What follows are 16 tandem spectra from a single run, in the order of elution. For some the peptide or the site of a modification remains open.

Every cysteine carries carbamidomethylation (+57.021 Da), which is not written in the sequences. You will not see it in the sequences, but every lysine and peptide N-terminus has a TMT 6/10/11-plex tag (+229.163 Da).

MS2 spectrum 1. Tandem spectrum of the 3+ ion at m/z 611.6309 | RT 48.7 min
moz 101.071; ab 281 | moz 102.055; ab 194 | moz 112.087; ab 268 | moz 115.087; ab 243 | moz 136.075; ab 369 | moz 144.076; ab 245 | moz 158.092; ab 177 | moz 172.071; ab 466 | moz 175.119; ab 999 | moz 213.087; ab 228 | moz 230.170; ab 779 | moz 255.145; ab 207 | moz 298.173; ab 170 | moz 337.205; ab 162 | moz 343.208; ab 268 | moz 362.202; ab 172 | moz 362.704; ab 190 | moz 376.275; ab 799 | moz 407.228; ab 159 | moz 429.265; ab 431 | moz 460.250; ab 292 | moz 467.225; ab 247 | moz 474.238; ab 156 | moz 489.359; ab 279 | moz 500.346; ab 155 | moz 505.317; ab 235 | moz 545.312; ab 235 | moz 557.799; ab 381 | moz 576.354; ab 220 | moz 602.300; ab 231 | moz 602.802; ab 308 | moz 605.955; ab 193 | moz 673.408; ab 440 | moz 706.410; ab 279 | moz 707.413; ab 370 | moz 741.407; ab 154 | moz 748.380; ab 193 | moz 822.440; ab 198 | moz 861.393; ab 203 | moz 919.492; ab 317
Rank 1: SIDRDYDRDYER via the M+1 peak - 30% / none of these - 70%
Peaks accounted for: 102.055 -> imm E, 112.087 -> imm R-NH3, 136.075 -> imm Y, 158.092 -> y1-NH3, 175.119 -> y1, 230.170 -> intact tag, 467.225 -> y3, 545.312 -> b3

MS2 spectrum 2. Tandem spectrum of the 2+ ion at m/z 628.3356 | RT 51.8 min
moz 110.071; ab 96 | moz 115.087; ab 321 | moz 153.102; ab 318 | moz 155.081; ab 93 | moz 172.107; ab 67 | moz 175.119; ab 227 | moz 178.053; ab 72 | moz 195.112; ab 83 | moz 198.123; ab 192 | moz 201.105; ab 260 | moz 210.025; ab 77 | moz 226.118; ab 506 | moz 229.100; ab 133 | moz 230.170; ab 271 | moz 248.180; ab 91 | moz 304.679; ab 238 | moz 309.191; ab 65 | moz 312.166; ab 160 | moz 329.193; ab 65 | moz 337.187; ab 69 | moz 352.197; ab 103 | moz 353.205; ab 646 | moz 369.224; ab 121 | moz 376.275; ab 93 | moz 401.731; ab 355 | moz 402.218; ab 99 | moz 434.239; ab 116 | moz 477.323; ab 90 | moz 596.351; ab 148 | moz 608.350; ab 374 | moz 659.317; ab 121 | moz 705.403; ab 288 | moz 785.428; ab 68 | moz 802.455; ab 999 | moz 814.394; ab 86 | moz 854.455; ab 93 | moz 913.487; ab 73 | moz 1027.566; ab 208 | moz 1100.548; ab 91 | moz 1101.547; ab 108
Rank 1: GDAGEPGLPGR via the M+1 peak - 70% / none of these - 30%
Peaks accounted for: 175.119 -> y1, 230.170 -> intact tag, 312.166 -> y3-NH3, 329.193 -> y3, 402.218 -> b2, 596.351 -> y6, 659.317 -> b5

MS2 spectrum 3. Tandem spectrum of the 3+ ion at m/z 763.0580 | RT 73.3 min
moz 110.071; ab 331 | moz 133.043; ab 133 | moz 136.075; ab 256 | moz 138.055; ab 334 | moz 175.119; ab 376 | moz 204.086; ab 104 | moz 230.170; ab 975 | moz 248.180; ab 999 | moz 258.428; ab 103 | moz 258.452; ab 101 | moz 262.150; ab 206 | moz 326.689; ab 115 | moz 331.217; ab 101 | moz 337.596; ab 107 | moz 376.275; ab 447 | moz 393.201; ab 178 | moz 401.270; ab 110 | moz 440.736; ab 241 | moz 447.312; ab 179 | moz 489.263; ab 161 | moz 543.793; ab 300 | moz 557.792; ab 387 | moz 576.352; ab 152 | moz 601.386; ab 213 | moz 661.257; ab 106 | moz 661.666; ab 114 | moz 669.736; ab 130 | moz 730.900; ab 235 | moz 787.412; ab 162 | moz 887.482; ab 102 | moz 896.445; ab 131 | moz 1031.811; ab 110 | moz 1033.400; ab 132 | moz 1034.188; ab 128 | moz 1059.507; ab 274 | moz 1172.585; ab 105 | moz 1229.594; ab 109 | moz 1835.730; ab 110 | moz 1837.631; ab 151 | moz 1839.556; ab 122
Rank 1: RHEMPPHIYAISESAYR via the M+1 peak - 90%
Mods: only the fixed ones; Theoretical neutral mass: 2285.1578 Da
Peaks accounted for: 110.071 -> imm H, 136.075 -> imm Y, 175.119 -> y1, 230.170 -> intact tag, 326.689 -> b3++, 440.736 -> b5++, 489.263 -> b6++, 557.792 -> b7++, 896.445 -> y8, 1059.507 -> y9, 1172.585 -> y10

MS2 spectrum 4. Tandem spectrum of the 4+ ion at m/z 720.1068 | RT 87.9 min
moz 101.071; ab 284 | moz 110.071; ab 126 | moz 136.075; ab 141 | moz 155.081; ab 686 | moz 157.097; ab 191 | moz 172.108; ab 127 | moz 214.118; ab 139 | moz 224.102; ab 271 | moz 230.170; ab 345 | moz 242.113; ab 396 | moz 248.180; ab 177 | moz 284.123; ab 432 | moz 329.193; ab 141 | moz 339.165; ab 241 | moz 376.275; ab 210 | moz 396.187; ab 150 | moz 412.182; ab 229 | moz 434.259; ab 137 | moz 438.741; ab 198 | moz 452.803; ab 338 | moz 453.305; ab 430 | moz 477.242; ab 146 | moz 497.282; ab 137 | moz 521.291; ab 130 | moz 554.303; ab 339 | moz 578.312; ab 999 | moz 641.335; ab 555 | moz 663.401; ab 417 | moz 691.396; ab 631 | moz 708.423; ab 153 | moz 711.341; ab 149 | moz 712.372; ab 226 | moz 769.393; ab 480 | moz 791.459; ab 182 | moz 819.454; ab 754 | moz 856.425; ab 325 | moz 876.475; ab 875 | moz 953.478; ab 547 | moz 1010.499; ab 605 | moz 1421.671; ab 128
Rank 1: GFSGLQGPPGSPGSPGEQGPSGASGPAGPR via the M+1 peak - 99%
Mods: only the fixed ones; Theoretical neutral mass: 2875.4052 Da
Peaks accounted for: 101.071 -> imm Q, 155.081 -> internal GP, 224.102 -> internal PGS-H2O, 230.170 -> intact tag, 242.113 -> internal PGS, 284.123 -> internal PGE, 329.193 -> y3, 339.165 -> internal PPGS, 396.187 -> internal PGSPG, 412.182 -> internal PGEQ, 434.259 -> b2, 477.242 -> y11++, 497.282 -> y5, 521.291 -> b3, 554.303 -> y6, 578.312 -> b4, 641.335 -> y7, 663.401 -> a5, 691.396 -> b5, 711.341 -> y16++, 712.372 -> y8, 769.393 -> y9, 791.459 -> a6, 819.454 -> b6, 856.425 -> y10, 876.475 -> b7, 953.478 -> y11, 1010.499 -> y12, 1421.671 -> y16

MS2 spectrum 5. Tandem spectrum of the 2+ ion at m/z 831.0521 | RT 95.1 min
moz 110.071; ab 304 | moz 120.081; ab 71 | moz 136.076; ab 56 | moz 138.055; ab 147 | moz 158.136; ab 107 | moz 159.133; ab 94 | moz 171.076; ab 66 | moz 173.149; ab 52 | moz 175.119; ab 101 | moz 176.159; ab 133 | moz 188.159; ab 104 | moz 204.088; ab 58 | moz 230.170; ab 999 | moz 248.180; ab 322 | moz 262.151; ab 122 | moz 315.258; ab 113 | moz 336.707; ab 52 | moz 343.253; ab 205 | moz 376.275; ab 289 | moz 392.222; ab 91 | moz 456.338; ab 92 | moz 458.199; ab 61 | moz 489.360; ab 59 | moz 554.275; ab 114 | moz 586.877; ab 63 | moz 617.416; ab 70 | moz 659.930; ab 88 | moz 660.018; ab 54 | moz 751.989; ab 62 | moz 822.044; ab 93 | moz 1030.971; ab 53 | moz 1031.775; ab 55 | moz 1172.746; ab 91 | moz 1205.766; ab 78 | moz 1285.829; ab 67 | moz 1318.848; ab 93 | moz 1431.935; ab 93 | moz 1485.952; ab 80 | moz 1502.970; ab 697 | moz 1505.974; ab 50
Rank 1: LLTKEQLK via the M+1 peak - 80% / none of these - 20%
Peaks accounted for: 230.170 -> intact tag, 315.258 -> a1, 343.253 -> b1, 376.275 -> y1, 456.338 -> b2, 489.360 -> y2, 617.416 -> y3, 822.044 -> parent-NH3++

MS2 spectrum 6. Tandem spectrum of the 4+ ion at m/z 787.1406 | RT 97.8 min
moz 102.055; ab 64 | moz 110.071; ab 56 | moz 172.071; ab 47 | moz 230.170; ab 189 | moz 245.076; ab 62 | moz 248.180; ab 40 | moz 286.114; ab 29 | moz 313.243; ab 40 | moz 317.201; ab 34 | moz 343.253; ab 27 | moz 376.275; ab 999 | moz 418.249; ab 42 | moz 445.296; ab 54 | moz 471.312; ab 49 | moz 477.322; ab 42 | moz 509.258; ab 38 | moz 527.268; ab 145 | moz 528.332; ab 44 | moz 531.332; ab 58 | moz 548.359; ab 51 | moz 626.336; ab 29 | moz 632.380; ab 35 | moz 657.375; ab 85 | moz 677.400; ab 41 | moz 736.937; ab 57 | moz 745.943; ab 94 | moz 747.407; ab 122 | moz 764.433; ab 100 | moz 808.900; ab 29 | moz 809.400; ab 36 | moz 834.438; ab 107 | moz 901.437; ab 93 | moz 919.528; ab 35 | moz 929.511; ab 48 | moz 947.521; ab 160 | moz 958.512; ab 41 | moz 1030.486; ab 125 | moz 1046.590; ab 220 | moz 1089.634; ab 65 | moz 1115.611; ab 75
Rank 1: LGAGEEDEVNGNLLETDAEGHSEATK via the M+2 peak - 90% / LGAGEEDEVN(+0.98)GNLLETDAEGHSEATK via the M+1 peak - 5%
Mods: only the fixed ones; Theoretical neutral mass: 3142.5308 Da
Peaks accounted for, taking the likeliest candidate: 102.055 -> imm E, 110.071 -> imm H, 172.071 -> internal NG, 230.170 -> intact tag, 245.076 -> internal ED, 286.114 -> internal NGN, 343.253 -> b1, 376.275 -> y1, 471.312 -> b3, 477.322 -> y2, 528.332 -> b4, 531.332 -> y3-NH3, 548.359 -> y3, 657.375 -> b5, 677.400 -> y4, 747.407 -> y5-NH3, 764.433 -> y5, 808.900 -> y13++, 809.400 -> y13++ 13C, 901.437 -> b7, 958.512 -> y7, 1030.486 -> b8

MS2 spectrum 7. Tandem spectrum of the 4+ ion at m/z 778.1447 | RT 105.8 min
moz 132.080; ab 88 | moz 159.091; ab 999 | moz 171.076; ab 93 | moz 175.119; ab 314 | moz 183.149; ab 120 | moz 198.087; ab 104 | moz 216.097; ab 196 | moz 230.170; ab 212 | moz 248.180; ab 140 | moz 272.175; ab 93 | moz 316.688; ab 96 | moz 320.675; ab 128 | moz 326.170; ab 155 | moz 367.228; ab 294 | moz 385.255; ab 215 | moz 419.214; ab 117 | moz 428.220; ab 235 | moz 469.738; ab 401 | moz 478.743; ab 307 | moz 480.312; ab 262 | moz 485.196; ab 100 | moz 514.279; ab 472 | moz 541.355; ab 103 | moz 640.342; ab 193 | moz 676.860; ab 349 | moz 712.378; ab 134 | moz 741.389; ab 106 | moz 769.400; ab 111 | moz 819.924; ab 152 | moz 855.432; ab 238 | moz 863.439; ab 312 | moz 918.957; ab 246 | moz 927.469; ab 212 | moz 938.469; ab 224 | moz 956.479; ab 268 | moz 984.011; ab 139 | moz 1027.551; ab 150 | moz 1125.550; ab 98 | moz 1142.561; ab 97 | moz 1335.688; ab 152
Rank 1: HLCTNTWIQSTNAPIDVEEERPIR via the M+1 peak - 98%
Mods: only the fixed ones; Theoretical neutral mass: 3107.5661 Da
Peaks accounted for: 159.091 -> imm W, 175.119 -> y1, 198.087 -> internal TN-H2O, 216.097 -> internal TN, 230.170 -> intact tag, 320.675 -> b3++, 326.170 -> internal PID, 367.228 -> b1, 385.255 -> y3, 419.214 -> b5-H2O++, 428.220 -> b5++, 469.738 -> b6-H2O++, 478.743 -> b6++, 480.312 -> b2, 514.279 -> y8++, 541.355 -> y4, 640.342 -> b3, 676.860 -> y11++, 712.378 -> y12++, 741.389 -> b4, 769.400 -> y13++, 819.924 -> y14++, 855.432 -> b5, 863.439 -> y15++, 938.469 -> b6-H2O, 956.479 -> b6, 1027.551 -> y8, 1142.561 -> b7, 1335.688 -> y11-NH3

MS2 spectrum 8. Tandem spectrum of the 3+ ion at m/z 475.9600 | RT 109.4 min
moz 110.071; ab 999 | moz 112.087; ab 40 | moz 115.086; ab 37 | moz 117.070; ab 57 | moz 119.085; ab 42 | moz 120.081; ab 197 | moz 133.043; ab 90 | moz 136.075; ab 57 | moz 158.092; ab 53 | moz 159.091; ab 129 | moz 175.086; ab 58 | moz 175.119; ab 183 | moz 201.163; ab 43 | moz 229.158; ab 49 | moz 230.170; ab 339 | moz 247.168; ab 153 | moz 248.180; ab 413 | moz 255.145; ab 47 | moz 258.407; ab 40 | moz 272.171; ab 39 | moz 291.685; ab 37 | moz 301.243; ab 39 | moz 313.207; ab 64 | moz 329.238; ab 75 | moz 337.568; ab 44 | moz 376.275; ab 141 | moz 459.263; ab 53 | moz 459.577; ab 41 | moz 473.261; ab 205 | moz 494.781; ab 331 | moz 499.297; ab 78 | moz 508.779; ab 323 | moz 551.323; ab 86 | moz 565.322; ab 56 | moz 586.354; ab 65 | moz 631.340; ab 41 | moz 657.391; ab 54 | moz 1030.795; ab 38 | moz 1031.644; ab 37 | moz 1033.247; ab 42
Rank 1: VWAALRPNLR via the M+1 peak - 80% / none of these - 20%
Peaks accounted for: 112.087 -> imm R-NH3, 158.092 -> y1-NH3, 159.091 -> imm W, 175.119 -> y1, 230.170 -> intact tag, 301.243 -> a1, 329.238 -> b1, 499.297 -> y4, 586.354 -> b3, 657.391 -> b4

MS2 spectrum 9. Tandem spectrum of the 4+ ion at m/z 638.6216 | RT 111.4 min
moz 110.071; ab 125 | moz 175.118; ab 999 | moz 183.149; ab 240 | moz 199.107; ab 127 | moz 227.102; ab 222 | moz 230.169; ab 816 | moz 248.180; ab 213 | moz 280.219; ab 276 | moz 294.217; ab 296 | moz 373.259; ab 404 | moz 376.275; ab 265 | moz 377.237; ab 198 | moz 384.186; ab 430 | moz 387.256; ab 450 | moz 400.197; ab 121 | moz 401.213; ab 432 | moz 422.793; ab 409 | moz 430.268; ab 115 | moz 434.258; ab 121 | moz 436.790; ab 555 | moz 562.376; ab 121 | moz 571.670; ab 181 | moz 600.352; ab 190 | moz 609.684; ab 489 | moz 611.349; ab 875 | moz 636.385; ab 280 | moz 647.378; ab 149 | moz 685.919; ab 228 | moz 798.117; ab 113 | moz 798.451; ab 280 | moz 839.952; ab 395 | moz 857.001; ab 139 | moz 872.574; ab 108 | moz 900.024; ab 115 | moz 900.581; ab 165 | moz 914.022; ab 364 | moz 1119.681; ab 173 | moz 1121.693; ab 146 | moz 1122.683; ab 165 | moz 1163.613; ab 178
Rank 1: KWVPYRVPNNNLPIPER via the M+1 peak - 99%
Mods: only the fixed ones; Theoretical neutral mass: 2549.4636 Da
Peaks accounted for: 175.118 -> y1, 199.107 -> internal PE-CO, 227.102 -> internal PE, 230.169 -> intact tag, 294.217 -> b1++, 384.186 -> y3-NH3, 387.256 -> b2++, 401.213 -> y3, 430.268 -> b6+++, 436.790 -> b3++, 571.670 -> b10+++, 609.684 -> b11+++, 611.349 -> y5, 636.385 -> b6-NH3++, 647.378 -> b12+++, 685.919 -> b7-NH3++, 839.952 -> y14++, 857.001 -> b10++, 872.574 -> b3, 914.022 -> b11++, 1163.613 -> y10

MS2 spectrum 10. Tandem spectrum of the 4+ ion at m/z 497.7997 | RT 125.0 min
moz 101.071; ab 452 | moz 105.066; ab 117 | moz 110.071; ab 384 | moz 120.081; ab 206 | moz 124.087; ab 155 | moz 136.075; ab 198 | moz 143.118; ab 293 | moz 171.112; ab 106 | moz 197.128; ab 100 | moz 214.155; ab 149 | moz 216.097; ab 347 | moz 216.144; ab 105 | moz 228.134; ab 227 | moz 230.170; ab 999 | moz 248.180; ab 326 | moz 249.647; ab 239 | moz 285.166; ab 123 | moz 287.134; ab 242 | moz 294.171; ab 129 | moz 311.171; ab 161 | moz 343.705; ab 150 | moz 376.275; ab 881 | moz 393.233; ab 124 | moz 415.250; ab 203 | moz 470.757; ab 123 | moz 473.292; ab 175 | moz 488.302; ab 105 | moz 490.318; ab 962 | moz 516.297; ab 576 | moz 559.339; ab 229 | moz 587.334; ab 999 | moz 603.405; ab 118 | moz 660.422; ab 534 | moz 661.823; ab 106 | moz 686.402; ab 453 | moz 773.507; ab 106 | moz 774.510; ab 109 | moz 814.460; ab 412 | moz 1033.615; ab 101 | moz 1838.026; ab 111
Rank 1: GQTAVQISQALGLNK via the M+2 peak - 99%
Mods: only the fixed ones; Theoretical neutral mass: 1985.1675 Da
Peaks accounted for: 101.071 -> imm Q, 143.118 -> internal AV-CO, 171.112 -> internal AV, 216.097 -> internal SQ, 228.134 -> internal VQ, 230.170 -> intact tag, 287.134 -> internal SQA, 376.275 -> y1, 415.250 -> b2, 473.292 -> y2-NH3, 488.302 -> a3, 490.318 -> y2, 516.297 -> b3, 559.339 -> a4, 587.334 -> b4, 603.405 -> y3, 660.422 -> y4, 686.402 -> b5, 773.507 -> y5, 774.510 -> y5 13C, 814.460 -> b6

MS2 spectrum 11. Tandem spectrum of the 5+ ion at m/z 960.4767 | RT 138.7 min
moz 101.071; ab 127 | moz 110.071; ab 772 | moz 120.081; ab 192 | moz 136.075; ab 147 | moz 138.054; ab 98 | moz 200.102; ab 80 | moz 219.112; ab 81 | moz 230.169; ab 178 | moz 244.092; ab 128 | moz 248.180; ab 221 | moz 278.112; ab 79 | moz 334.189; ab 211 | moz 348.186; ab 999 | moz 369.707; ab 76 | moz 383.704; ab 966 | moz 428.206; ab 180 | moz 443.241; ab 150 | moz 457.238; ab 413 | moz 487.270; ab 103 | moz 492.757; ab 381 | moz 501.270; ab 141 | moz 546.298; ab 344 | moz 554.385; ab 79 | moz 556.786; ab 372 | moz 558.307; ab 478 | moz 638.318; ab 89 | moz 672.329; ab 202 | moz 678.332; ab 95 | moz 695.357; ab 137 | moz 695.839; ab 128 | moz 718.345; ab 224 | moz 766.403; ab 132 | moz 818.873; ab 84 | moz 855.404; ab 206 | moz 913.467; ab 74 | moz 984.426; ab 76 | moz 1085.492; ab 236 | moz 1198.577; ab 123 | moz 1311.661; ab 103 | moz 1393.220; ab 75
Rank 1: EGAAHAFAQYNMDQFTPVKIEGYDDQVLITEHGDLGNSR via the M+3 peak - 65% / EGAAHAFAQYN(+0.98)MDQFTPVKIEGYDDQVLITEHGDLGNSR via the M+2 peak - 20% / none of these - 15%
Peaks accounted for, taking the likeliest candidate: 101.071 -> imm Q, 110.071 -> imm H, 120.081 -> imm F, 136.075 -> imm Y, 200.102 -> internal AQ, 219.112 -> internal AF, 230.169 -> intact tag, 244.092 -> internal DQ, 278.112 -> internal YN, 348.186 -> b5++, 383.704 -> b6++, 428.206 -> y8++, 457.238 -> b7++, 487.270 -> b3, 492.757 -> b8++, 546.298 -> y5, 554.385 -> internal PVK, 556.786 -> b9++, 558.307 -> b4, 638.318 -> b10++, 718.345 -> y7, 766.403 -> b6, 855.404 -> y8, 913.467 -> b7, 1085.492 -> y10, 1198.577 -> y11, 1311.661 -> y12

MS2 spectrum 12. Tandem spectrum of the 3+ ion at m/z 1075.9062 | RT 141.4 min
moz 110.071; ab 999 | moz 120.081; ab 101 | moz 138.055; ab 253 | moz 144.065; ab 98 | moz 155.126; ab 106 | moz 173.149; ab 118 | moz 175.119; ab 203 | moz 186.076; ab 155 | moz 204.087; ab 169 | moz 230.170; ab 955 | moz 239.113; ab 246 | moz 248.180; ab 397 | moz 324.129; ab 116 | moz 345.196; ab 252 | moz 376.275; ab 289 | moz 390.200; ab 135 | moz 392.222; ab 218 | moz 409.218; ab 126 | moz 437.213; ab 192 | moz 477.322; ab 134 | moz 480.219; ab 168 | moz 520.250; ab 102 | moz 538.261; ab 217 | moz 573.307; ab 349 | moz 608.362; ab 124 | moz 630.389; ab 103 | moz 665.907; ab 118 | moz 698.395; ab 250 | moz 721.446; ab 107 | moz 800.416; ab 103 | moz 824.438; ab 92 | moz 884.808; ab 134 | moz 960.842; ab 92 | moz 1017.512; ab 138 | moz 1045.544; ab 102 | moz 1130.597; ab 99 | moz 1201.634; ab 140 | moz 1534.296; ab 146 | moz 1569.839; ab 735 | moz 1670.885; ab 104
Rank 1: DIDFLKEEEHDRFLEEIMTK via the M+1 peak - 90%
Mods: only the fixed ones; Theoretical neutral mass: 3223.7044 Da
Peaks accounted for: 110.071 -> imm H, 120.081 -> imm F, 230.170 -> intact tag, 345.196 -> b1, 376.275 -> y1, 390.200 -> internal FLE, 477.322 -> y2, 573.307 -> b3, 608.362 -> y3, 698.395 -> y9++, 721.446 -> y4, 824.438 -> y11++, 884.808 -> y17+++, 960.842 -> y19+++

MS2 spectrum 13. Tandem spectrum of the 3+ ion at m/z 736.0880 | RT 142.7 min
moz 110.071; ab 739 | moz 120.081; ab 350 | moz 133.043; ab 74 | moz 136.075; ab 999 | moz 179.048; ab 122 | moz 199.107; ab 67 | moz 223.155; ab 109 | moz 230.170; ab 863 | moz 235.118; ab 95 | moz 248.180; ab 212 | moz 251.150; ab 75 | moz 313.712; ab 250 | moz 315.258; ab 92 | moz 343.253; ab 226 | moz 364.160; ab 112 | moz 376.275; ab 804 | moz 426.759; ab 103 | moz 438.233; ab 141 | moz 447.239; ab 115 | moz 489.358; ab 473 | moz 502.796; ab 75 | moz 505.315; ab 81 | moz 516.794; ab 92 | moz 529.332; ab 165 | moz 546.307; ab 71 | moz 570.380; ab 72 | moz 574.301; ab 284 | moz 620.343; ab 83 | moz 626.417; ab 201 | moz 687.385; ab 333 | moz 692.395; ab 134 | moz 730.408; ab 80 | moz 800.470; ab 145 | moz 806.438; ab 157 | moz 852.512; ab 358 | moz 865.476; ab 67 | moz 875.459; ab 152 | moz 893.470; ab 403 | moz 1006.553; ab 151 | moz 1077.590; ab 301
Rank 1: LWYNSIAYIPEHIK via the M+1 peak - 99%
Mods: only the fixed ones; Theoretical neutral mass: 2204.2400 Da
Peaks accounted for: 110.071 -> imm H, 136.075 -> imm Y, 223.155 -> internal HI-CO, 230.170 -> intact tag, 251.150 -> internal HI, 313.712 -> y3++, 315.258 -> a1, 343.253 -> b1, 364.160 -> internal PEH, 376.275 -> y1, 426.759 -> y5++, 489.358 -> y2, 529.332 -> b2, 626.417 -> y3, 692.395 -> b3, 806.438 -> b4, 852.512 -> y5, 865.476 -> a5, 875.459 -> b5-H2O, 893.470 -> b5, 1006.553 -> b6, 1077.590 -> b7

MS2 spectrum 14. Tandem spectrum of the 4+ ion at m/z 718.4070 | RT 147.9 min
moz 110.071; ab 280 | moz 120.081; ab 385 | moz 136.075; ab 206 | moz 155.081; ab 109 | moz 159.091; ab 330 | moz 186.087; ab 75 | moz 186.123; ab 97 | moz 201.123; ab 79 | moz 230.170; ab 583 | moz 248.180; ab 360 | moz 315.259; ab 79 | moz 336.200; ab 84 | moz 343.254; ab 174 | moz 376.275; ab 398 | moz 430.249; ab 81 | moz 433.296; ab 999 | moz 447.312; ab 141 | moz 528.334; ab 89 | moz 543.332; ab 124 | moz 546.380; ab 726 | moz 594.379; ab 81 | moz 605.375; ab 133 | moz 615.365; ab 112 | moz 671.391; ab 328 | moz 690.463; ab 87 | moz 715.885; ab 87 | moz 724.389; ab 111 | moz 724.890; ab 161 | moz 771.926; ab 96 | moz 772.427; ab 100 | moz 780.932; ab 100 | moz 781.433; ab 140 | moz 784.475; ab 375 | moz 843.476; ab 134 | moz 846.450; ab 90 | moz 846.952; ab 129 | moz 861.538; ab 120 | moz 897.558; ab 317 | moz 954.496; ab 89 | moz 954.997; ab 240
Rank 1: EALQLIPNDHSLMFSLANVLGK via the M+2 peak - 98%
Mods: only the fixed ones; Theoretical neutral mass: 2867.5985 Da
Peaks accounted for: 110.071 -> imm H, 120.081 -> imm F, 186.087 -> internal AN, 201.123 -> internal SL, 230.170 -> intact tag, 376.275 -> y1, 430.249 -> b2, 433.296 -> y2, 543.332 -> b3, 546.380 -> y3, 671.391 -> b4, 724.389 -> b11++, 724.890 -> b11++ 13C, 771.926 -> b12-H2O++, 772.427 -> b12-H2O++ 13C, 780.932 -> b12++, 781.433 -> b12++ 13C, 784.475 -> b5, 846.450 -> b13++, 846.952 -> b13++ 13C, 897.558 -> b6, 954.496 -> b15-H2O++, 954.997 -> b15-NH3++

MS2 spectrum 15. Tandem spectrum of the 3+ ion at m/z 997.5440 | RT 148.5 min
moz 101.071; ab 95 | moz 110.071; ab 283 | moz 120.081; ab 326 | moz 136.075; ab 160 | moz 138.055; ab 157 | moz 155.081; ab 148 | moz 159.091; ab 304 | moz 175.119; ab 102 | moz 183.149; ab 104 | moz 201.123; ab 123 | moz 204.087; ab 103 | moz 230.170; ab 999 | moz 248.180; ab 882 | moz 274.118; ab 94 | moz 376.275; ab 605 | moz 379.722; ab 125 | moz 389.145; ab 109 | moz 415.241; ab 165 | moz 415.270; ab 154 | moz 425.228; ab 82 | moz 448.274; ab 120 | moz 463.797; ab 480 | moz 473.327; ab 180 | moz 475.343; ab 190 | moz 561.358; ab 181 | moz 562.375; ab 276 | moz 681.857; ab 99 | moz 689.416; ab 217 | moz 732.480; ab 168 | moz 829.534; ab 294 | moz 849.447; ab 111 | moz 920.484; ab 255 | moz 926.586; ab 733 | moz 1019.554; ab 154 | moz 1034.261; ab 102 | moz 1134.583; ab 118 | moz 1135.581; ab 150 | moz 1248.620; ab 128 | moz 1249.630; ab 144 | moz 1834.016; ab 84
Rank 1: FALQCAVDNISLSWDLPPGLSVK via the M+2 peak - 98%
Mods: only the fixed ones; Theoretical neutral mass: 2987.6196 Da
Peaks accounted for: 101.071 -> imm Q, 120.081 -> imm F, 155.081 -> internal PG, 159.091 -> imm W, 201.123 -> internal IS, 230.170 -> intact tag, 274.118 -> internal SW, 376.275 -> y1, 389.145 -> internal SWD, 415.270 -> y6++, 448.274 -> b2, 463.797 -> y7++, 475.343 -> y2, 561.358 -> b3, 562.375 -> y3, 689.416 -> b4, 732.480 -> y5, 829.534 -> y6, 849.447 -> b5, 920.484 -> b6, 926.586 -> y7, 1019.554 -> b7, 1134.583 -> b8, 1135.581 -> b8 13C, 1248.620 -> b9, 1249.630 -> b9 13C

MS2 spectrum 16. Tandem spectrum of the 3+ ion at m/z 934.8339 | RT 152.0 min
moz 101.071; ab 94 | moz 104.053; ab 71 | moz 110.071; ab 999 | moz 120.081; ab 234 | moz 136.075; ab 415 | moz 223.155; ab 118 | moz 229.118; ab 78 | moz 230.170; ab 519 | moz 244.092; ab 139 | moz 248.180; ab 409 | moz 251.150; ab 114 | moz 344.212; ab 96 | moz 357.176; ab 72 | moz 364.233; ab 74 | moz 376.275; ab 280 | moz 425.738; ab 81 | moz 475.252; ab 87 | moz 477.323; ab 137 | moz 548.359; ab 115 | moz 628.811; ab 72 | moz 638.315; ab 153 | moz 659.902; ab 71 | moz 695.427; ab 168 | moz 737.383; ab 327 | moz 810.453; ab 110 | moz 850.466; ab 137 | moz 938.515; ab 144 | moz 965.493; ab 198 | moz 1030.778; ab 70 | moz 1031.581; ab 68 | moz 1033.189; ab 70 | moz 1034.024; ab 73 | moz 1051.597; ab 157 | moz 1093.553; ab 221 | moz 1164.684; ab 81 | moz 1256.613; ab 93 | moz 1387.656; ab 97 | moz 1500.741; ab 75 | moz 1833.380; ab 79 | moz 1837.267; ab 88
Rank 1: NMYVIDQYMLHLIQDFATK via the M+1 peak - 99%
Mods: only the fixed ones; Theoretical neutral mass: 2800.4698 Da
Peaks accounted for: 101.071 -> imm Q, 104.053 -> imm M, 110.071 -> imm H, 120.081 -> imm F, 136.075 -> imm Y, 223.155 -> internal LH-CO, 229.118 -> internal ID, 230.170 -> intact tag, 244.092 -> internal DQ, 251.150 -> internal LH, 344.212 -> b1, 357.176 -> internal IDQ, 364.233 -> internal LHL, 376.275 -> y1, 475.252 -> b2, 477.323 -> y2, 548.359 -> y3, 638.315 -> b3, 695.427 -> y4, 737.383 -> b4, 810.453 -> y5, 850.466 -> b5, 938.515 -> y6, 965.493 -> b6, 1051.597 -> y7, 1093.553 -> b7, 1164.684 -> y8, 1256.613 -> b8, 1387.656 -> b9, 1500.741 -> b10

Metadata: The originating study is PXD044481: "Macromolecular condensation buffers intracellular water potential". Taxon: Mus musculus. Sample details: material: primary lung fibroblasts; tmt channels: control, hypoosmotic, hyperosmotic, low temperature, high temperature (duplicates) mixed in one run. Digestion: trypsin. Run on Q Exactive, fragmented with HCD.